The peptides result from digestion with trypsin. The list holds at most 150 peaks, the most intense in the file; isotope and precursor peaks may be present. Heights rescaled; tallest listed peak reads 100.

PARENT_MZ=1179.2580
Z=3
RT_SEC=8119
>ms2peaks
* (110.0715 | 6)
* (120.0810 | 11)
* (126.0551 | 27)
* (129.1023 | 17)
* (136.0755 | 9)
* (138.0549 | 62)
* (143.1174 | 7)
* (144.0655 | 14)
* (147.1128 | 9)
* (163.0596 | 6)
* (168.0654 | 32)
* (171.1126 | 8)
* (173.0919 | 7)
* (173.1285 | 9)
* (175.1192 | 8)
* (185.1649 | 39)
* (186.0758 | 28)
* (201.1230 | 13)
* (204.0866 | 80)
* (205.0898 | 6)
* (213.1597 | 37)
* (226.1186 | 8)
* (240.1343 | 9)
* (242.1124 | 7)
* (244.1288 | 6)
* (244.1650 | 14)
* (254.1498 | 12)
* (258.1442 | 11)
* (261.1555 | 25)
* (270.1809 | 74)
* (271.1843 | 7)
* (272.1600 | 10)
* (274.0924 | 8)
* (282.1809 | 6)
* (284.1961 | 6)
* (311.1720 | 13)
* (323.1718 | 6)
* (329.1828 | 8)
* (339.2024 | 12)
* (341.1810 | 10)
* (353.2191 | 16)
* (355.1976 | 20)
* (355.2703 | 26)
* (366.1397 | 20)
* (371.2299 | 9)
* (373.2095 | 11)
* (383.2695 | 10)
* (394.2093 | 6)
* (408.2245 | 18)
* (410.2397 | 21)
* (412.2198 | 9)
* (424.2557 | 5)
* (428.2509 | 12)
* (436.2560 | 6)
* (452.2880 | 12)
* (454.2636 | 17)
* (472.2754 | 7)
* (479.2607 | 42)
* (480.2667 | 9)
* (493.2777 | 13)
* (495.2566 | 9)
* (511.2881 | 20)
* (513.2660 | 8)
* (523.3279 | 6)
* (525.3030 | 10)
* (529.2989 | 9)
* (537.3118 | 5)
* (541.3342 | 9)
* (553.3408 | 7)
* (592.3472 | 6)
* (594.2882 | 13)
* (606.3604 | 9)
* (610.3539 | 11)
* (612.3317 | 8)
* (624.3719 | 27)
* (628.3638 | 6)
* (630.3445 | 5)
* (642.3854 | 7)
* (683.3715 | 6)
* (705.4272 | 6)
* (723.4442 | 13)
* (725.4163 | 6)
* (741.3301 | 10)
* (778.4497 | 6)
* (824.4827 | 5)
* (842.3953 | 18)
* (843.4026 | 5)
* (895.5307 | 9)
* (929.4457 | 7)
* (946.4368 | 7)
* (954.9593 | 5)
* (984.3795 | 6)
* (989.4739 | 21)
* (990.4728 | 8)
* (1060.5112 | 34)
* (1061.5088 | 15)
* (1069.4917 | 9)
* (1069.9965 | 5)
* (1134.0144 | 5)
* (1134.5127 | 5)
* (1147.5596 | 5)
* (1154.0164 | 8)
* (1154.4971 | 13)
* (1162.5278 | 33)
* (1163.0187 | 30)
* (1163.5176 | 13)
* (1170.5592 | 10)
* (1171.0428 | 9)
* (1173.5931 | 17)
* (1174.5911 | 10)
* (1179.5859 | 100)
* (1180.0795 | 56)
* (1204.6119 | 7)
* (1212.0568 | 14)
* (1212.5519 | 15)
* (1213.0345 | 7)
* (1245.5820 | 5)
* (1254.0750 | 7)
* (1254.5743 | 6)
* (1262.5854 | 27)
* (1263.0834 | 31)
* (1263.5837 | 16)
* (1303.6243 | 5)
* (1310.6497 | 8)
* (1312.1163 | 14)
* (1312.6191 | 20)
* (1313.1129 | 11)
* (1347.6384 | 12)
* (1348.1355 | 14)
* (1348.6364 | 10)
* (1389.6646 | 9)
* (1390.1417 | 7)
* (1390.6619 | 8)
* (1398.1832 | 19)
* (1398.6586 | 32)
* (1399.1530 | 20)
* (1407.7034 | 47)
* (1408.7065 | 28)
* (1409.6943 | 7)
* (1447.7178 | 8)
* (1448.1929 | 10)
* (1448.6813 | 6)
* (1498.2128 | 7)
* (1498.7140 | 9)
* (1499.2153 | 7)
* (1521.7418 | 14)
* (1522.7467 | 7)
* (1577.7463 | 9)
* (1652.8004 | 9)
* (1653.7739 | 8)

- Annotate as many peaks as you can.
  147.1128,y1
261.1555,y2
408.2245,y3
479.2607,y4
240.1343,y4++
594.2882,y5
989.4739,y8
1060.5112,y9
1173.5931,y10
1310.6497,y11
1407.7034,y12
1521.7418,y13
1652.8004,y14
954.9593,y16++
1069.4917,y18++
1134.0144,y19++
1162.5278,y20++
1212.0568,y21++
1262.5854,y22++
1312.1163,y23++
1347.6384,y24++
1498.2128,y27++
213.1597,b2
270.1809,b3
383.2695,b4
541.3342,b6
642.3854,b7
129.1023,y1-H2O
244.1288,y2-NH3
946.4368,y16-NH3++
1154.0164,y20-NH3++
1254.0750,y22-NH3++
452.2880,b5-H2O
523.3279,b6-H2O
624.3719,b7-H2O
723.4442,b8-H2O
824.4827,b9-H2O
895.5307,b10-H2O
185.1649,a2
355.2703,a4
143.1174,internal LG-CO
171.1126,internal LG
173.0919,internal AT
173.1285,internal LS-CO
201.1230,internal LS
254.1498,internal LSA-H2O
258.1442,internal GLS
272.1600,internal LSA
284.1961,internal LGL
329.1828,internal GLSA
371.2299,internal LGLS
373.2095,internal LSAT
110.0715,H immonium
120.0810,F immonium
271.1843,b3 13C
480.2667,y4 13C
990.4728,y8 13C
1061.5088,y9 13C
1069.9965,y18++ 13C
1134.5127,y19++ 13C
1174.5911,y10 13C
1212.5519,y21++ 13C
1254.5743,y22-NH3++ 13C
1263.0834,y22++ 13C
1263.5837,y22++ 13C2
1312.6191,y23++ 13C
1313.1129,y23++ 13C2
1348.1355,y24++ 13C
1348.6364,y24++ 13C2
1408.7065,y12 13C
1498.7140,y27++ 13C
1499.2153,y27++ 13C2
1522.7467,y13 13C

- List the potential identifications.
  VLGLSATVTAVTVGENDQQMNPHLAFTFDAFNK
Confidence: 0.99

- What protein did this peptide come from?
  Sucrase-isomaltase, intestinal (Sis, F8VQM5), residues 870 to 902.

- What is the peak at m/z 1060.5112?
  The annotation at m/z 1060.5112 is y9, which stands for the last 9 residues (AFTFDAFNK), charge 1+.